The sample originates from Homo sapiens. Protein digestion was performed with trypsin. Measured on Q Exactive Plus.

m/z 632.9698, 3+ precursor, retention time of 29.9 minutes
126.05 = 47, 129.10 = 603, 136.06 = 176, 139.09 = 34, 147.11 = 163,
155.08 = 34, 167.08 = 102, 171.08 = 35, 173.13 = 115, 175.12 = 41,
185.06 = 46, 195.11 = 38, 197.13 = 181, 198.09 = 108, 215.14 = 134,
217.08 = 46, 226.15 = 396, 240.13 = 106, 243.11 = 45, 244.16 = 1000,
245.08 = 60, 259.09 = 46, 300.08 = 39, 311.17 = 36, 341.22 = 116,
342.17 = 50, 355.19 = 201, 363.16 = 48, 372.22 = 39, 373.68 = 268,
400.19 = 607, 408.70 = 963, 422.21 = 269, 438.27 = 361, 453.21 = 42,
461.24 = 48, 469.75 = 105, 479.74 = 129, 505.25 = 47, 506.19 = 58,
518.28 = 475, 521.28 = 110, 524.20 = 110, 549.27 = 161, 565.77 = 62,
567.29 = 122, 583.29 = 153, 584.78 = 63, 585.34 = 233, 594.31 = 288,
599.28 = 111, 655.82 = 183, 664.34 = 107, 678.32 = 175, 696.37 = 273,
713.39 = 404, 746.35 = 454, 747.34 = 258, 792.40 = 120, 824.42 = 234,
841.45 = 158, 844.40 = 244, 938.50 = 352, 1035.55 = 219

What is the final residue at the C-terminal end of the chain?
Lysine (K)

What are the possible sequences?
QSLTHQS(+79.97)PPQQNVQPK
Confidence: 95%

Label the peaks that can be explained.
- 147.11: y1+
- 244.16: y2+
- 372.22: y3+
- 585.34: y5+
- 713.39: y6+
- 841.45: y7+
- 938.50: y8+
- 469.75: y8++
- 1035.55: y9+
- 518.28: y9++
- 567.29: b5+
- 129.10: y1-H2O+
- 226.15: y2-H2O+
- 355.19: y3-NH3+
- 696.37: y6-NH3+
- 824.42: y7-NH3+
- 461.24: y8-NH3++
- 198.09: b2-H2O+
- 311.17: b3-H2O+
- 678.32: b6-NH3+
- 479.74: b9-H3PO4++
- 342.17: int(QNV)
- 664.34: int(PPQQNV)

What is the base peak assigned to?
The peak at m/z 244.16 is assigned to y2+, which represents the last 2 residues (PK), charge 1+.

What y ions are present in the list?
y1, y2, y3, y5, y6, y7, y8 and y9.